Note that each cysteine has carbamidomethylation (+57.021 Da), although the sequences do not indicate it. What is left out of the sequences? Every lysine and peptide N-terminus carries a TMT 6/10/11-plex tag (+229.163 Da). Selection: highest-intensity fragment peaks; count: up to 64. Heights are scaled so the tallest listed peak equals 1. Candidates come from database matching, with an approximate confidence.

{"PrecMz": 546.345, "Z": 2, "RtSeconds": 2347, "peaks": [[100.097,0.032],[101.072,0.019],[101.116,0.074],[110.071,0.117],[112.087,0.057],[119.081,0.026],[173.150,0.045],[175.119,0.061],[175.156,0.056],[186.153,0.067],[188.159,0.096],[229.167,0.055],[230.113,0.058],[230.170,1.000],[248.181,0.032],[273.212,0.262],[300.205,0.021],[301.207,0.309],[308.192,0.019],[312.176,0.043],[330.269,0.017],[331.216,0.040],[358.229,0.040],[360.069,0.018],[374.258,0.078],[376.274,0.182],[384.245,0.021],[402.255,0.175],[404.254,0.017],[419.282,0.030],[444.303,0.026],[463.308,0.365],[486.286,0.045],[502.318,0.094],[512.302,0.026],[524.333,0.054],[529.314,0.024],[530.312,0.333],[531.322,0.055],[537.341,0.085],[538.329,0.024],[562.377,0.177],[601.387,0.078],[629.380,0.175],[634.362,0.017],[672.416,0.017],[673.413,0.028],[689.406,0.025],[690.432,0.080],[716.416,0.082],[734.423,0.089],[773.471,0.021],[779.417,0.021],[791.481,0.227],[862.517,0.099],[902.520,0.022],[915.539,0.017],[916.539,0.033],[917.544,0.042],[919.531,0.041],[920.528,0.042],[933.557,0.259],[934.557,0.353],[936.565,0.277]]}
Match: TAGAVKS [likely]
What each peak is: 230.17 is tag ion, 331.22 is b1, 374.26 is a2, 384.25 is b2-H2O, 402.26 is b2, 463.31 is y2, 502.32 is a4, 512.30 is b4-H2O, 530.31 is b4, 537.34 is p-H2O 2+, 562.38 is y3, 601.39 is a5, 629.38 is b5, 672.42 is y5-H2O, 673.41 is y5-NH3, 690.43 is y5

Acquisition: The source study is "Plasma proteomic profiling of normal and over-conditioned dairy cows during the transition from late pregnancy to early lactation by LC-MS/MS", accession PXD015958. In terms of species, the sample is from Bos taurus. The proteins had been digested by trypsin. Instrument = Q Exactive Plus.